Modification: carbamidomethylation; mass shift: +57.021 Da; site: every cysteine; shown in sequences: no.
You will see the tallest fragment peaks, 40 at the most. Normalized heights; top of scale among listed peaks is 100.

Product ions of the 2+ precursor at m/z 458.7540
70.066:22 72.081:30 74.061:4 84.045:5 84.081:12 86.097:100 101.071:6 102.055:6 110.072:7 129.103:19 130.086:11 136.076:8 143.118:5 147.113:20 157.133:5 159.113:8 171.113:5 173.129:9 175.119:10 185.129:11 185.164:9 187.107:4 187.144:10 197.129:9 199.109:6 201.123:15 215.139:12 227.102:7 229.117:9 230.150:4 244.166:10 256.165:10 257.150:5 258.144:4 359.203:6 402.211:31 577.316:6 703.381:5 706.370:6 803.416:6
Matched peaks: y1 +K (147.113), y2 +P (244.166), b2 +VT (201.123), y1-H2O (129.103), y1-NH3 (130.086), y4-NH3^2 (229.117), a2 (173.129), int(TP-CO) (171.113), int(TI-CO) (187.144), int(TI-H2O) (197.129), int(TP) (199.109), int(TI) (215.139), immonium P (70.066), immonium V (72.081), immonium T (74.061), immonium E-H2O (84.045), immonium K-NH3 (84.081), immonium L/I (86.097), immonium E (102.055)
ID: VTIEETPK (likely); alternatively ISTEELPK (long shot)
Neutral mass: 915.493 Da

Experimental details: Species in the dataset: Caenorhabditis elegans and Homo sapiens. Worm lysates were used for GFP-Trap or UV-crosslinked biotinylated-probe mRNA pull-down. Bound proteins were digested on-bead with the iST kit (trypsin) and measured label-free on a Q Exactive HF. The sample was digested using trypsin. Acquired on Q Exactive HF with HCD.